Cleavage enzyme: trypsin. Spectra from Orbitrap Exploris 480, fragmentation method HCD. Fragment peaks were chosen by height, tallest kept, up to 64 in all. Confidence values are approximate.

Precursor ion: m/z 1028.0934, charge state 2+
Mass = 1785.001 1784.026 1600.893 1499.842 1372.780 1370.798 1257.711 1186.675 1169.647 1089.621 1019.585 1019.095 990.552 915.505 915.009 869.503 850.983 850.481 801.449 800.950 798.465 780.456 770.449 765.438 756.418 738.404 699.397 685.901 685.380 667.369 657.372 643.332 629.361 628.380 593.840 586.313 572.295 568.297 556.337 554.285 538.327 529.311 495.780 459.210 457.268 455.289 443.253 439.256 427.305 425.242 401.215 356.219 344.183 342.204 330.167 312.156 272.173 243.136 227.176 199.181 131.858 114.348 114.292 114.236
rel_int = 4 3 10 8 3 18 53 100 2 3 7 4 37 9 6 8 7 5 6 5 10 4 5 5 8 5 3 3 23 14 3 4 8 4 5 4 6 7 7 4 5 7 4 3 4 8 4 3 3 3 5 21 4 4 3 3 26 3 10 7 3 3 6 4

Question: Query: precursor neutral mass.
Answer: A neutral mass of 2054.172 Da follows from (m/z − 1.00728) × 2.

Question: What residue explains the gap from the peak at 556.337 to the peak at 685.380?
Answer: The distance between the peaks is 129.043, which fits the residue mass of glutamate (E), 129.043.

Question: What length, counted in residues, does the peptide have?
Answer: A total of 18 residues.

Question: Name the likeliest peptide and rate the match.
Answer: LLEVTEIAPVPQHVKEPR, 99%

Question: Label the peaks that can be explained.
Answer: 272.173 is y_2+; 401.215 is y_3+; 529.311 is y_4+; 628.380 is y_5+; 765.438 is y_6+; 990.552 is y_8+; 1089.621 is y_9+; 1186.675 is y_10+; 593.840 is y_10++; 1257.711 is y_11+; 629.361 is y_11++; 1370.798 is y_12+; 685.901 is y_12++; 1499.842 is y_13+; 1600.893 is y_14+; 800.950 is y_14++; 850.481 is y_15++; 915.009 is y_16++; 227.176 is b_2+; 356.219 is b_3+; 455.289 is b_4+; 556.337 is b_5+; 685.380 is b_6+; 798.465 is b_7+; 869.503 is b_8+; 1169.647 is y_10-NH3+; 538.327 is b_5-H2O+; 667.369 is b_6-H2O+; 780.456 is b_7-H2O+; 199.181 is a_2+; 243.136 is internal LE; 312.156 is internal EVT-H2O; 330.167 is internal EVT; 342.204 is internal LEV; 344.183 is internal TEI; 443.253 is internal LEVT; 459.210 is internal EVTE; 801.449 is y_14++ M+1; 850.983 is y_15++ M+1; 915.505 is y_16++ M+1

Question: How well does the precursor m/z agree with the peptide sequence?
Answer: Theoretical m/z = 1028.0835, thus error = +9.6 ppm.

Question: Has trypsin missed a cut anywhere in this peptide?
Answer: 1; cleavage was missed after K15.